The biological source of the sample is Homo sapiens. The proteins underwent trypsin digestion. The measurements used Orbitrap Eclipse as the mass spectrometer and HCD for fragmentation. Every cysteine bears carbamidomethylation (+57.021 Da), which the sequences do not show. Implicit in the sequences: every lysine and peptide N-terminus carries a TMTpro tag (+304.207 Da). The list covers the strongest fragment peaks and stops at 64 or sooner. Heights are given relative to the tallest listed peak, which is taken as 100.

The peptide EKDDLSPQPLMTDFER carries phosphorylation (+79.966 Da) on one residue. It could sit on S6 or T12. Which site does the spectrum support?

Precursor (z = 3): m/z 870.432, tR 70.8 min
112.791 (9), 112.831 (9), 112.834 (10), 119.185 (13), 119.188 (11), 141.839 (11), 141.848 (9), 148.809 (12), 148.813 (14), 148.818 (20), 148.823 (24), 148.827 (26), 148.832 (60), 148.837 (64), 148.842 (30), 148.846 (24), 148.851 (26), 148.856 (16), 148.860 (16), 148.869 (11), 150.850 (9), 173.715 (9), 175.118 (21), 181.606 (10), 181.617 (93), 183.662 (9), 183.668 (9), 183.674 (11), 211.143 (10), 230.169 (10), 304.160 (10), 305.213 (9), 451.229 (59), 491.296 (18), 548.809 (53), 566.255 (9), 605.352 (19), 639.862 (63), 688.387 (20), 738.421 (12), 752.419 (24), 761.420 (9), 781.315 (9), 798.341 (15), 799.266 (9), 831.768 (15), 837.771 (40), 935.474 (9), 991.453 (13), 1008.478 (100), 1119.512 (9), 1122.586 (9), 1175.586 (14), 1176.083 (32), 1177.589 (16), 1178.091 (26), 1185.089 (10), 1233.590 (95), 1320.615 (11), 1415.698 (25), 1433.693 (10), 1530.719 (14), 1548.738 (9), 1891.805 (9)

Localization to S6 is in line with y6 at 798.341, y8 at 1008.478 and y10 at 1233.590; localization to T12 is not. The modification is on S6: EKDDLS[Phospho]PQPLMTDFER.

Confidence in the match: 0.99
Annotated peaks:
175.118  y1
304.160  y2
451.229  y3
566.255  y4
798.341  y6
1008.478  y8
1233.590  y10
491.296  b3(2+)
548.809  b4(2+)
605.352  b5(2+)
781.315  y6-NH3
991.453  y8-NH3
1119.512  y9-NH3
1415.698  y12-H3PO4
1530.719  y13-H3PO4
639.862  b6-H3PO4(2+)
688.387  b7-H3PO4(2+)
752.419  b8-H3PO4(2+)
837.771  prec-H3PO4(3+)
211.143  int(PL)
305.213  cleaved tag